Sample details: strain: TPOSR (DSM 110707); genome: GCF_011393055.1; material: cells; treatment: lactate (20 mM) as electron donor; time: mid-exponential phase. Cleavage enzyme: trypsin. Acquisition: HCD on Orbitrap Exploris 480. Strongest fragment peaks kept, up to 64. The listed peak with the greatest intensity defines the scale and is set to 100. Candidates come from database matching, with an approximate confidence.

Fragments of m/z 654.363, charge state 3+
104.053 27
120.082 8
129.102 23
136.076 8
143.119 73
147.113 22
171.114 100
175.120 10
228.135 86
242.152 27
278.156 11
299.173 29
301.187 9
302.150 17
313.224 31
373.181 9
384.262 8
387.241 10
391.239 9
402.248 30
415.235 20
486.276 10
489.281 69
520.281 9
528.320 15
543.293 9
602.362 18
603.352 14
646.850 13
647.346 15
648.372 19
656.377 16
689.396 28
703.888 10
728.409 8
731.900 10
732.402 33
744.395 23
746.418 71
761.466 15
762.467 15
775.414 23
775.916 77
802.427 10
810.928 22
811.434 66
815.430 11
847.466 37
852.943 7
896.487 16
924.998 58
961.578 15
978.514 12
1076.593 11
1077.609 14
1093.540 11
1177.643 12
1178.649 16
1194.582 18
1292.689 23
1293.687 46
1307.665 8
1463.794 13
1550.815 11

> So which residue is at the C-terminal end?
Lysine, written K.

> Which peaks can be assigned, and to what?
147.11 [y1 +K]; 278.16 [y2 +M]; 391.24 [y3 +L]; 520.28 [y4 +E]; 648.37 [y5 +K]; 761.47 [y6 +I]; 961.58 [y8 +SI]; 1076.59 [y9 +D]; 1177.64 [y10 +T]; 1292.69 [y11 +D]; 646.85 [y11 2+]; 731.90 [y13 2+ +GI]; 775.41 [y14 2+ +S]; 810.93 [y15 2+ +A]; 171.11 [b2 +IG]; 228.14 [b3 +G]; 129.10 [y1-H2O]; 802.43 [y15-NH3 2+]; 143.12 [a2]; 242.15 [internal GLA]; 299.17 [internal GGLA]; 104.05 [imm M]; 647.35 [y11 2+ isotope]; 1178.65 [y10 isotope]

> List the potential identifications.
IGGLASGIDTDSIIKELMK
Confidence: almost certain, 99%
Competing matches: none in contention

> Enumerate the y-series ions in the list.
y1, y2, y3, y4, y5, y6, y8, y9, y10, y11, y13, y14 and y15.

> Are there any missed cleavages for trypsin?
n = 1; after K15.

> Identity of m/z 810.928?
m/z 810.928 is labelled y15 2+, which refers to the last 15 residues (ASGIDTDSIIKELMK), charge 2+.

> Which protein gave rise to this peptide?
Flagellar hook-associated protein 2 (SAMN02745219_02762, A0A1M6K1K6, Desulfofundulus thermosubterraneus), residues 13 to 31.